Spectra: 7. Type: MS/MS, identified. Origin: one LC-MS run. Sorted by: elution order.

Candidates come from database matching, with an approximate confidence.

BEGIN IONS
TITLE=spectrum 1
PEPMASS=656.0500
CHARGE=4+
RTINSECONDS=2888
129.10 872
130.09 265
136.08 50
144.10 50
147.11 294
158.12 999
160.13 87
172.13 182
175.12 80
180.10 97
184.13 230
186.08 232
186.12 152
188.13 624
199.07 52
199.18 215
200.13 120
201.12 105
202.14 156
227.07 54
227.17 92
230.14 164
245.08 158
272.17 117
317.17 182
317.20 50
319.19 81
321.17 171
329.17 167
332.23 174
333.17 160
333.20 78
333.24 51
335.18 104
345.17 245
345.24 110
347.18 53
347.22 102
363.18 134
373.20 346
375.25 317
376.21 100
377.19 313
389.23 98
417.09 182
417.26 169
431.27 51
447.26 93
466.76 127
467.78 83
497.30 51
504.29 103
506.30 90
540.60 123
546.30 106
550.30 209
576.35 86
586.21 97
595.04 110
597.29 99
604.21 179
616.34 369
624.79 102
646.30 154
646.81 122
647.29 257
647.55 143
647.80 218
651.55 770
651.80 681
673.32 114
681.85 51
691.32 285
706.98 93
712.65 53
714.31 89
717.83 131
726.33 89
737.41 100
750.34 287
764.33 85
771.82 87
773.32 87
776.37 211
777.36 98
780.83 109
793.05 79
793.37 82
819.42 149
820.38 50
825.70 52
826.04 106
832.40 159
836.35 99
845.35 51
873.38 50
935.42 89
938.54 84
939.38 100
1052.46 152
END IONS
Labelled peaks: y_1-H2O (129.10), parent-H2O^4+ (651.55), parent-NH3^4+ (651.80), y_1 (147.11), y_6 (691.32), y_1-NH3 (130.09), y_3 (332.23), b_2 (245.08), y_7 (819.42), y_12^2+ (717.83), y_8^2+ (466.76), y_14^3+ (540.60), y_6-H2O (673.32), y_20^4+ (595.04), b_13^2+ (780.83), b_21^3+ 13C (826.04), b_14-H2O^2+ (836.35), b_5-H2O (597.29), y_4 (447.26), b_6-H2O (726.33), b_12-H2O^2+ (714.31), b_13-H2O^2+ (771.82), y_20^3+ (793.05), b_2-H2O (227.07), y_18^3+ (712.65), b_21^3+ (825.70), b_14^2+ (845.35), b_7 (873.38)
Shortlist: {"EDLKEEEEGKEEDEIKEDDGKK": "near certain"}

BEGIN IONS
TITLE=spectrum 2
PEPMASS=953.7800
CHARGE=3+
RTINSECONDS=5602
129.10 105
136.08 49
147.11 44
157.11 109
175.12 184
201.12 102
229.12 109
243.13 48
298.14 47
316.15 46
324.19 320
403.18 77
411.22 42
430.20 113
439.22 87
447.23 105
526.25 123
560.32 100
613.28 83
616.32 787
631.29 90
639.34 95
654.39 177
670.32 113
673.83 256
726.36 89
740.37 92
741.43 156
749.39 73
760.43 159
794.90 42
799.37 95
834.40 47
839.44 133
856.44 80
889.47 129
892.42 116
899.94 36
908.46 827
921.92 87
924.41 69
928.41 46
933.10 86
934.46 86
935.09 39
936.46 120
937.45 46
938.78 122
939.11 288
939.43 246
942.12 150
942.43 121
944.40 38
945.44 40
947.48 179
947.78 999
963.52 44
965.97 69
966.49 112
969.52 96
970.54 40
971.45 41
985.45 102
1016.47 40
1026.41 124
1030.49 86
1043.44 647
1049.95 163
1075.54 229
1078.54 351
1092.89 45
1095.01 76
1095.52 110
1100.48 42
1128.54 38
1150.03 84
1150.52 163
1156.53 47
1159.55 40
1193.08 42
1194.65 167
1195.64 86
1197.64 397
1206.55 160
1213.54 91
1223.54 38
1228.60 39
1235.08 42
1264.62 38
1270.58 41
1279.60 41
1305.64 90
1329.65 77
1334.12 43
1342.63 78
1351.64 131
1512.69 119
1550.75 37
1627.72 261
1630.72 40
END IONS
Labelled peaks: parent-NH3^3+ (947.78), y_17^2+ (908.46), y_12^2+ (616.32), b_8 (1043.44), b_13 (1627.72), y_13^2+ (673.83), y_11 (1075.54), y_1 (175.12), b_17^2+ (1049.95), y_21-H2O^2+ (1150.52), b_20^2+ (1206.55), y_8 (760.43), y_24^2+ (1351.64), y_9 (889.47), b_8-NH3 (1026.41), b_12 (1512.69), b_14^2+ (892.42), y_5-NH3 (430.20), b_5 (670.32), int. DL (229.12), y_1-H2O (157.11), y_5 (447.23), b_16^2+ (985.45), int. TV (201.12), y_6 (560.32), b_6 (799.37), y_19^2+ (1030.49), b_19^2+ (1150.03), b_24^2+ (1342.63), y_13-NH3 (1329.65), y_20^2+ (1095.01), y_18^2+ (965.97), int. LE (243.13), b_9 (1156.53), b_7 (928.41), b_24-NH3^2+ (1334.12), b_21^2+ (1235.08), y_15^2+ (794.90), b_18^2+ (1100.48), b_10 (1270.58), y_21^2+ (1159.55), y_17-NH3^2+ (899.94)
Shortlist: {"RQQQEEEDLNLEDRGEETVLGGGTR selected as M+1": "very likely"}

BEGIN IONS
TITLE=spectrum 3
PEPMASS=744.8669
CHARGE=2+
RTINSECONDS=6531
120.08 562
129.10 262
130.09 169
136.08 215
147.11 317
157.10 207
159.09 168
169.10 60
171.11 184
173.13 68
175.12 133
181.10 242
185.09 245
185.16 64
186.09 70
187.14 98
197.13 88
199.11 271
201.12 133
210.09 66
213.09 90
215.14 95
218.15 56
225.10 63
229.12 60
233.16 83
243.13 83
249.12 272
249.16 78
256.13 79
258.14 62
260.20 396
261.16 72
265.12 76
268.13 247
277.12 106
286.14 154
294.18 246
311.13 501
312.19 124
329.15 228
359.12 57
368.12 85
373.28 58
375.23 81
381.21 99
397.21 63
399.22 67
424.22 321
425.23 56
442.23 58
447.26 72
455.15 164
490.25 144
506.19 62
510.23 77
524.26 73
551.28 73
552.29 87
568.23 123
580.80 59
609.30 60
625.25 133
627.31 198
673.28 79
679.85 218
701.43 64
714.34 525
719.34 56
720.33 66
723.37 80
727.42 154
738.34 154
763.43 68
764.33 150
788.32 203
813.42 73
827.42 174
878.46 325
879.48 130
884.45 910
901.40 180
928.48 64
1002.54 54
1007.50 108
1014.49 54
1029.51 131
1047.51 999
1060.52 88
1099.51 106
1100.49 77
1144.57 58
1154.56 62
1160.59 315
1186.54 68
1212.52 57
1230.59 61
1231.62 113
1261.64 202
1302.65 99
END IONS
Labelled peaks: y_9 (1047.51), y_8 (884.45), y_6 (714.34), b_3-H2O (311.13), y_2 (260.20), b_4-H2O (424.22), y_1 (147.11), y_10 (1160.59), int. PT (199.11), y_1-H2O (129.10), int. PTL-H2O (294.18), int. PT-H2O (181.10), b_3 (329.15), y_12^2+ (679.85), Imm-Y (136.08), y_11 (1261.64), y_5 (627.31), int. GI (171.11), y_7 (827.42), y_1-NH3 (130.09), int. SHDD (455.15), y_4 (490.25), int. IS (201.12), y_9-H2O (1029.51), int. PTL (312.19), int. TL-CO (187.14), int. TL (215.14), int. TL-H2O (197.13), y_3 (375.23), y_9^2+ (524.26), int. LYGI (447.26), int. IS-CO (173.13), b_2-H2O (210.09), int. SH (225.10), int. GIS (258.14), int. DL (229.12), y_5-H2O (609.30), y_10^2+ (580.80), b_4 (442.23)
Shortlist: {"[Carbamyl]-SPTLYGISHDDLK": "near certain"}

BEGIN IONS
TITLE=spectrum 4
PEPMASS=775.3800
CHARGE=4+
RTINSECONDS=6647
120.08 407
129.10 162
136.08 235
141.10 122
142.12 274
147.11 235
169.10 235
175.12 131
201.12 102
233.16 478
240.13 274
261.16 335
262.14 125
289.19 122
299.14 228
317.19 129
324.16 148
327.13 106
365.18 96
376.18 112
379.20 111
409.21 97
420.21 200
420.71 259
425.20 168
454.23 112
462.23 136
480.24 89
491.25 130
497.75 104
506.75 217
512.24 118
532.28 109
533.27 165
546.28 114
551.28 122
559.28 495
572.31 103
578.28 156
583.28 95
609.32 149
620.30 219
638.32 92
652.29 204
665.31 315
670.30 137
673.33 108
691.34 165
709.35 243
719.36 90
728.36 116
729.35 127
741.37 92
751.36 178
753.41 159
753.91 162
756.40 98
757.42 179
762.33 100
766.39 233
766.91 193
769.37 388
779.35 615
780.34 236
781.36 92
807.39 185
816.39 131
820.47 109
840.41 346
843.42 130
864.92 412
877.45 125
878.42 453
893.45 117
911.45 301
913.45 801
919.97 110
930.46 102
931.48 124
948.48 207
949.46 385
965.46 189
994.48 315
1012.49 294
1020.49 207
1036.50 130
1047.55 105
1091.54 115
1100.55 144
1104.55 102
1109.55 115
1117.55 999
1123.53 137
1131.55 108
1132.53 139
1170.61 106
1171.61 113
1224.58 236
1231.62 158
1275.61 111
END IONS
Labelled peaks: y_12 (1117.55), y_20^2+ (913.45), y_8 (779.35), y_12^2+ (559.28), a_2 (233.16), y_9 (878.42), y_19^2+ (864.92), Imm-F (120.08), y_10 (949.46), b_2 (261.16), y_7 (665.31), int. APA (240.13), int. AP (169.10), y_1 (147.11), y_11 (1020.49), y_4 (420.21), y_18-H2O^2+ (807.39), int. PPET (425.20), y_1-H2O (129.10), y_6 (578.28), y_7-H2O^2+ (324.16), b_11 (1100.55), y_18^2+ (816.39), y_5 (491.25), b_8 (843.42), y_2 (262.14), int. PPPSTA (551.28), int. AP-CO (141.10), int. PPETS (512.24), b_12 (1171.61), int. PPSTA (454.23), y_14 (1275.61), int. PPPS (379.20), b_9 (930.46), y_8-NH3 (762.33), int. PPETSA (583.28), int. PPPST (480.24)
Shortlist: {"IFPPETSASVAATPPPSTASAPAAVNSSASADK selected as M+1": "very likely"}

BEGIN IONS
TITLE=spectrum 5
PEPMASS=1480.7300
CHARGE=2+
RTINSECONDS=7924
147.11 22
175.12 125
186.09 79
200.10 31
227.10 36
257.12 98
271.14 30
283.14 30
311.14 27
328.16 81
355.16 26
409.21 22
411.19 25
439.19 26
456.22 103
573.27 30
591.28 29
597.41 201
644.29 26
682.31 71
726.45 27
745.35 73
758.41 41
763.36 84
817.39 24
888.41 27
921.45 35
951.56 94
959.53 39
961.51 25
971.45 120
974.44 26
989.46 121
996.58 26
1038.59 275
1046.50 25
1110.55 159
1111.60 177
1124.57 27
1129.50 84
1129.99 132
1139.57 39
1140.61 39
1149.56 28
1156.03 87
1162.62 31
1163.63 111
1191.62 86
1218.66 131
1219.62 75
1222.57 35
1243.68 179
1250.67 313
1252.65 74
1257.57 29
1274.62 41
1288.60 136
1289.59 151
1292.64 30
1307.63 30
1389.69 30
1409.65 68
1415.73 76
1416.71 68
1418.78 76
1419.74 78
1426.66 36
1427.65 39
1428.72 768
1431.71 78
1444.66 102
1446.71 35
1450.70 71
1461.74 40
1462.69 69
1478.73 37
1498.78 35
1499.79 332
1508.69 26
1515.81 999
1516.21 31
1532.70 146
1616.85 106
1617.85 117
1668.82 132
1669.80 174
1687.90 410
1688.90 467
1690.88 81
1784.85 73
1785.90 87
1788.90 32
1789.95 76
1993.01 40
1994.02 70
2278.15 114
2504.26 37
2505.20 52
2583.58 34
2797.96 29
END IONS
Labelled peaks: y_14 (1515.81), y_16 13C (1688.90), y_16 (1687.90), y_14-NH3 13C (1499.79), y_11 (1250.67), y_9 (1038.59), y_5 (597.41), y_1 (175.12), y_15 13C (1617.85), y_22 (2278.15), y_15 (1616.85), b_5 (456.22), b_15 (1444.66), b_3 (257.12), y_8 (951.56), b_4 (328.16), b_2 (186.09), y_13 (1418.78), y_24^2+ (1252.65), b_7 (682.31), y_14^2+ (758.41), y_22^2+ (1139.57), b_15-NH3 (1427.65), y_24 (2504.26), b_15-H2O (1426.66), y_14-NH3 (1498.78), int. QAA (271.14), int. PSTGFT (591.28), y_6 (726.45), b_4-NH3 (311.14), int. QPE (355.16), b_5-NH3 (439.19), int. PEPS (411.19)
Shortlist: {"GQAAQPEPSTGFTATPPAPDSPQEPLVLR selected as M+1": "very likely"}

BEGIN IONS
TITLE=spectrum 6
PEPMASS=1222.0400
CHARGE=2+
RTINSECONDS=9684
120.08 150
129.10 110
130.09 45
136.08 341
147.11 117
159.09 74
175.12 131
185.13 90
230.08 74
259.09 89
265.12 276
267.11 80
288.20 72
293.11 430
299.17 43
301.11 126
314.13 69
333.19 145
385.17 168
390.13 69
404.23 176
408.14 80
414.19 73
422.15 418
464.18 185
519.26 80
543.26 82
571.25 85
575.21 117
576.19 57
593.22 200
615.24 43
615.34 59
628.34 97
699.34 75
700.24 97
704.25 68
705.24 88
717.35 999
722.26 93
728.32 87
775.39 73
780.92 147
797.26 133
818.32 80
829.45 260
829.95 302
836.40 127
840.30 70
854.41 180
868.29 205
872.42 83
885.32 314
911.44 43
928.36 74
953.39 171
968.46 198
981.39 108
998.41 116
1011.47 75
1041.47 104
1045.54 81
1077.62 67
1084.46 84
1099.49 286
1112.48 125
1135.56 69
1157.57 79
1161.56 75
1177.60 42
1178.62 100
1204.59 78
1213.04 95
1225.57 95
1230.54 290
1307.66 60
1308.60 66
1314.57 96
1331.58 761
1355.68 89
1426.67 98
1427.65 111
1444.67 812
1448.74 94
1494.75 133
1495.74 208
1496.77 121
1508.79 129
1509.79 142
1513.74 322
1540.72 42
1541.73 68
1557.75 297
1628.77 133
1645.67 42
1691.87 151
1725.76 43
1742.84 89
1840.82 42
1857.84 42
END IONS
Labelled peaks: y_6 (717.35), y_12 (1444.67), y_11 (1331.58), b_2 (293.11), b_3 (422.15), Imm-Y (136.08), b_7 (885.32), y_13 (1557.75), y_10 (1230.54), y_9 (1099.49), a_2 (265.12), b_7-NH3 (868.29), y_8 (968.46), int. YDNA (464.18), y_7 (854.41), y_3 (404.23), b_16-H2O^2+ (953.39), int. PTDA (385.17), y_2 (333.19), y_14 (1628.77), b_6-NH3 (797.26), y_7-H2O (836.40), int. DNA (301.11), y_1 (147.11), b_8 (998.41), y_12-NH3 (1427.65), y_1-H2O (129.10), b_8-NH3 (981.39), y_12-H2O (1426.67), b_5 (700.24), y_11-NH3 (1314.57), parent-NH3^2+ (1213.04), int. AI (185.13), int. EE (259.09), y_15 (1742.84), int. PTDAW (571.25), int. EYD (408.14), y_4 (519.26), y_6-H2O (699.34), Imm-W (159.09), int. DN (230.08), int. DNAI (414.19), int. EYD-H2O (390.13), int. PTD (314.13), y_13-NH3 13C (1541.73), y_1-NH3 (130.09), int. NAI (299.17), y_13-NH3 (1540.72), y_16-NH3 (1840.82), y_16 (1857.84)
Shortlist: {"YEEYDNAIITMMNHPTDAWK selected as M+1": "very likely"}

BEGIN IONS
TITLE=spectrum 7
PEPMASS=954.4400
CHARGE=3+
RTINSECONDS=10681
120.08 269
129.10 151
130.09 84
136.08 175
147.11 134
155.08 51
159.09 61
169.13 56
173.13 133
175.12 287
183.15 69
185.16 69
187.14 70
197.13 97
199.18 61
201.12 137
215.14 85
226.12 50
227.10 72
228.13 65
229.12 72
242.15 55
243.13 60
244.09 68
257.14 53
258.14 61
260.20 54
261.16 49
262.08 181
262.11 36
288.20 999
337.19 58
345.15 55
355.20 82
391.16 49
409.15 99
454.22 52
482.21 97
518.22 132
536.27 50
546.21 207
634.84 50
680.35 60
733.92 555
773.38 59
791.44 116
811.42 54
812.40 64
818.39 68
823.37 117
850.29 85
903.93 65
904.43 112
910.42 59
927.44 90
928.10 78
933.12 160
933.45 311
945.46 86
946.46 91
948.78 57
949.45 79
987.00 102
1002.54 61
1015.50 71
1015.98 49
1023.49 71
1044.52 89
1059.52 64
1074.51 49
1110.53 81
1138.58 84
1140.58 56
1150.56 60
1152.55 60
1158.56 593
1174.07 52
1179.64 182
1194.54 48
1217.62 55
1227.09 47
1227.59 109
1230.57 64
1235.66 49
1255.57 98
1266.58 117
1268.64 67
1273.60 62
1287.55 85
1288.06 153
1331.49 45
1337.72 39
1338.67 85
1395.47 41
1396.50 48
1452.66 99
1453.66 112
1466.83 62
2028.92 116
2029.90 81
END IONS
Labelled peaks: y_2 (288.20), y_19^2+ (1158.56), y_12^2+ (733.92), y_1 (175.12), Imm-F (120.08), b_4 (546.21), b_2 (262.08), b_21^2+ 13C (1288.06), a_4 (518.22), y_13^2+ (791.44), y_20^2+ 13C (1227.59), y_16^2+ (987.00), b_3 (409.15), b_4-CH4SO (482.21), y_17^2+ (1044.52), b_21^2+ (1287.55), y_20^3+ (818.39), y_12 (1466.83), parent-NH3^3+ (948.78), y_9-NH3 (1140.58), b_3-CH4SO (345.15), y_20^2+ (1227.09), b_11-CH4SO (1331.49), b_11 (1395.47)
Shortlist: {"NM[Oxidation]FHPMDFEDDPLVLNEIREDLR": "very likely"}

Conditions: Source organism: Homo sapiens. Sample details: run type: fraction series; strain: HEK293; material: cells; dose: 250 µg peptide; fraction: 02. Protein digestion was performed with trypsin. Fragmentation | HCD.